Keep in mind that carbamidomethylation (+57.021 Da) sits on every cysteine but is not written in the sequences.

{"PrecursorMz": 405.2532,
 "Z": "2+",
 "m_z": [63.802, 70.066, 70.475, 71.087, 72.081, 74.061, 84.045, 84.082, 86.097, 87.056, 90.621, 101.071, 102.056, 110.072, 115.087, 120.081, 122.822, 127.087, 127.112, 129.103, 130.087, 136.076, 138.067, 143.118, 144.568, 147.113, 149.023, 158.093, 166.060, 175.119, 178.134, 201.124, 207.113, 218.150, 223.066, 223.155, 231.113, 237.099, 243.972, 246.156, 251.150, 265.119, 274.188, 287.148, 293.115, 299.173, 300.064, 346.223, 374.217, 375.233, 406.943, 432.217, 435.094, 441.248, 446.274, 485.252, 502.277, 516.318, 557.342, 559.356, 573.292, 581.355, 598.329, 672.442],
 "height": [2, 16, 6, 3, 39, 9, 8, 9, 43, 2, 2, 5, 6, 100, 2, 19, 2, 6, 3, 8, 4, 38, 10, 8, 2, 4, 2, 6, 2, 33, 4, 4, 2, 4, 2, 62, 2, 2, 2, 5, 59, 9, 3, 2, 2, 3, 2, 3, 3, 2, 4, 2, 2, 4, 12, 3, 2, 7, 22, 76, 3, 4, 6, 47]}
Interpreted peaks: y1 = 175.12 | y2 = 274.19 | y3 = 375.23 | y4 = 446.27 | y5 = 559.36 | y6 = 672.44 | b2 = 251.15 | y1-NH3 = 158.09 | b3-H2O = 346.22 | a2 = 223.16 | internal-TV = 201.12 | Imm-V = 72.08 | Imm-T = 74.06 | Imm-L/I = 86.10 | Imm-H = 110.07
Match: HLIATVR - 0.99
Molecular formula: C36H64N12O9 | Precursor mass error: -0.1 ppm | Matched intensity: 65% | Bond coverage: 6 of 6 | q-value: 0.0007 | Stretches of unproven order: none

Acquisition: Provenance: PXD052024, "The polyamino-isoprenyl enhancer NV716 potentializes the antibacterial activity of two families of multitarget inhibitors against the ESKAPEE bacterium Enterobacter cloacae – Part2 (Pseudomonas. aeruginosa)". The specimen is from Pseudomonas aeruginosa BWHPSA046. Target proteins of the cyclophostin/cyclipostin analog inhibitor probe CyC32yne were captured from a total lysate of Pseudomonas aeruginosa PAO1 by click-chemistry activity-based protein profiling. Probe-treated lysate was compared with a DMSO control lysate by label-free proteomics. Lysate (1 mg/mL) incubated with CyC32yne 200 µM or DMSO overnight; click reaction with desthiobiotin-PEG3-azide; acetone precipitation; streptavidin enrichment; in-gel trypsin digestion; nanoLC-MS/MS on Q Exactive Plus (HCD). The sample: strain: PAO1; material: total cell lysate; extract: streptavidin enrichment of desthiobiotin-clicked proteins. The enzyme used for digestion was trypsin. The mass spectrometer was Q Exactive Plus. Note that fragments of known charge are reported as if singly charged.